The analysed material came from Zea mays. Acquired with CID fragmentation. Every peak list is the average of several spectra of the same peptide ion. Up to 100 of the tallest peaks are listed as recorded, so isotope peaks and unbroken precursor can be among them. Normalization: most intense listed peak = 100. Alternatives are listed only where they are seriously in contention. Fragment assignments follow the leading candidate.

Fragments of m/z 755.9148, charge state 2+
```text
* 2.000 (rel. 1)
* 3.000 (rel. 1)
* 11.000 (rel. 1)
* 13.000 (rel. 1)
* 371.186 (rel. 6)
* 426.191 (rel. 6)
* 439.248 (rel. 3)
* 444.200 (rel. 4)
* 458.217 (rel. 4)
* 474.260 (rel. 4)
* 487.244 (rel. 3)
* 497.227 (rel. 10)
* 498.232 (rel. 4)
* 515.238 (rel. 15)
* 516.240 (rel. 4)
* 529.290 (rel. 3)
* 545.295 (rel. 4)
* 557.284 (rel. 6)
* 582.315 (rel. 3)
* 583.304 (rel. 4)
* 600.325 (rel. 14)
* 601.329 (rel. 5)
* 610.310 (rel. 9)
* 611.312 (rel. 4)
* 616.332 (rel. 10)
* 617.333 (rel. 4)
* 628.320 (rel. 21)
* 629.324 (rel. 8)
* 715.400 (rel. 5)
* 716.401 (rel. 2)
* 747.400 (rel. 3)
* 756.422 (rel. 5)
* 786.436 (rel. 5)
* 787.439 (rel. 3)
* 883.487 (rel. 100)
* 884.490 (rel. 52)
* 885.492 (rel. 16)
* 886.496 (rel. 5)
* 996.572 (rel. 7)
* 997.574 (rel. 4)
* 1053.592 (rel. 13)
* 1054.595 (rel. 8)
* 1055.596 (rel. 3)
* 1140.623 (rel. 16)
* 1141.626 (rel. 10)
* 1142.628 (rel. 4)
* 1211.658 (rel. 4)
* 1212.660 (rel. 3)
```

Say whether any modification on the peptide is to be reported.
Nope.

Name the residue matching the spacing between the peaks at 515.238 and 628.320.
Difference 113.082, in line with leucine or isoleucine (L/I) (residue mass 113.084).

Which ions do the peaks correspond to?
y4 = 474.260; y5 +A = 545.295; y6 +A = 616.332; y7 +V = 715.400; y8 +A = 786.436; y9 +P = 883.487; y10 +L = 996.572; y11 +G = 1053.592; y12 +S = 1140.623; y13 +A = 1211.658; b4 = 371.186; b5 +S = 458.217; b6 +G = 515.238; b7 +L = 628.320; b6-H2O = 497.227; b7-H2O = 610.310; a6 = 487.244; a7 = 600.325; b6-H2O 13C = 498.232; b6 13C = 516.240; a7 13C = 601.329; b7-H2O 13C = 611.312; y6 13C = 617.333; b7 13C = 629.324; y7 13C = 716.401; y8 13C = 787.439; y9 13C = 884.490; y9 13C2 = 885.492; y9 13C3 = 886.496; y10 13C = 997.574; y11 13C = 1054.595; y11 13C2 = 1055.596; y12 13C = 1141.626; y12 13C2 = 1142.628; y13 13C = 1212.660

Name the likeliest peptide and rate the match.
ADLASGLPAVAAALDR (99%)

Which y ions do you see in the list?
y4, y5, y6, y7, y8, y9, y10, y11, y12 and y13.